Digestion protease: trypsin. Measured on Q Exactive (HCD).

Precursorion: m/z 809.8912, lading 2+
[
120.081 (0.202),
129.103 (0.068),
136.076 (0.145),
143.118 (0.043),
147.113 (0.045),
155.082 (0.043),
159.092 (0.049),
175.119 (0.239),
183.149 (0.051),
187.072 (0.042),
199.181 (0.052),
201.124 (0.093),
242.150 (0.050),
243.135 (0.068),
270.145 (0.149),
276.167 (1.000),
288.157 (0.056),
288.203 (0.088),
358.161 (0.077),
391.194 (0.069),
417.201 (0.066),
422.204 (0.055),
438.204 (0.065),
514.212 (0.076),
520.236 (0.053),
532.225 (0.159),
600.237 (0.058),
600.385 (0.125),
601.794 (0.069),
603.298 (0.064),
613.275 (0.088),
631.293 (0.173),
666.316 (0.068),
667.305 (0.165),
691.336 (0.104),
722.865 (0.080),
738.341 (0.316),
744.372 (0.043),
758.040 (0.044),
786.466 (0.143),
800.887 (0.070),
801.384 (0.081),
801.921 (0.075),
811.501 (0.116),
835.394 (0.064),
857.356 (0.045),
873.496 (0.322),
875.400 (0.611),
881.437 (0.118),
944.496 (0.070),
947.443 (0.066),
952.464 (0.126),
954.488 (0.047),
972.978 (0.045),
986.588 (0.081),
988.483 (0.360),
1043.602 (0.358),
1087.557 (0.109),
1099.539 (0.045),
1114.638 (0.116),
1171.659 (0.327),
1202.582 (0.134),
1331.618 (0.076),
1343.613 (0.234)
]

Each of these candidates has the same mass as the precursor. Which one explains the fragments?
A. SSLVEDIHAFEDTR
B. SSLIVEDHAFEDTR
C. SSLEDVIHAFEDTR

Pick C, SSLEDVIHAFEDTR. Totals of matched b and y ions: 19 for A, 17 for B and 23 for C.

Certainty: confident
Annotation: 175.119 is y1, 276.167 is y2, 391.194 is y3, 520.236 is y4, 667.305 is y5, 738.341 is y6, 875.400 is y7, 438.204 is y7²⁺, 988.483 is y8, 1087.557 is y9, 1202.582 is y10, 601.794 is y10²⁺, 1331.618 is y11, 666.316 is y11²⁺, 722.865 is y12²⁺, 288.157 is b3, 417.201 is b4, 532.225 is b5, 631.293 is b6, 744.372 is b7, 881.437 is b8, 1099.539 is b10, 1343.613 is b12, 270.145 is b3-H2O, 514.212 is b5-H2O, 603.298 is a6, 800.887 is precursor-H2O²⁺, 801.384 is precursor-NH3²⁺, 201.124 is internal SL, 243.135 is internal LE, 358.161 is internal LED, 120.081 is imm. F